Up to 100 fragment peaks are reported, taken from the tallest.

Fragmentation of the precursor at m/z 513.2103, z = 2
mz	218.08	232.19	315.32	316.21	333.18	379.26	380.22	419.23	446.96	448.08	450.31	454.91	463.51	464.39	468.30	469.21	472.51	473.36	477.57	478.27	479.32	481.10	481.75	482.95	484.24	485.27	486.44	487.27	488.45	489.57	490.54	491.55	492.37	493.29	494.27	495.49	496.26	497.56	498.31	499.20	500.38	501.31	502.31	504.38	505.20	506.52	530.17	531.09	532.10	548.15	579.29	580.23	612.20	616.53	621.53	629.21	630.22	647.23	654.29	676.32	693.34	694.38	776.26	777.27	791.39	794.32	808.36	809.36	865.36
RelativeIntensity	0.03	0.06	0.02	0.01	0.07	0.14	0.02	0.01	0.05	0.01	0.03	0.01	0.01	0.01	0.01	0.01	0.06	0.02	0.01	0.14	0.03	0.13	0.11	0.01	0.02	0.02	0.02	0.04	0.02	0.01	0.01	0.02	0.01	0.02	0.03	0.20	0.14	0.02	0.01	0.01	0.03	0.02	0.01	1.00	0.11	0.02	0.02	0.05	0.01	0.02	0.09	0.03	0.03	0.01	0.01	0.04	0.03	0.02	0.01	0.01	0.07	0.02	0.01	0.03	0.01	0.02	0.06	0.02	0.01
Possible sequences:
#1 C[Carbamidomethyl]GDNTVM[Oxidation]GR (prob. 99%)
Formula: C37H64N14O16S2
Calculated mass: 1024.4066 Da
Share of listed intensity explained: 56%
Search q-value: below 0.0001
Order taken from the database: C1-G2, G8-R9
Peak annotations:
232.19: y2+
379.26: y3+
478.27: y4+
579.29: y5+
693.34: y6+
808.36: y7+
218.08: b2+
333.18: b3+
548.15: b5+
647.23: b6+
531.09: b5-NH3+
629.21: b6-H2O+
777.27: b7-NH3+
504.38: precursor-H2O++
380.22: y3+ 13C
479.32: y4+ 13C
532.10: b5-NH3+ 13C
580.23: y5+ 13C
694.38: y6+ 13C
809.36: y7+ 13C

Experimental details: Species sampled: Magallana gigas. Conditions of this sample: material: gill mitochondria; extract: phosphoprotein-enriched mitochondrial proteins. Enzyme: trypsin. Fragment m/z values are accurate only to about 0.5.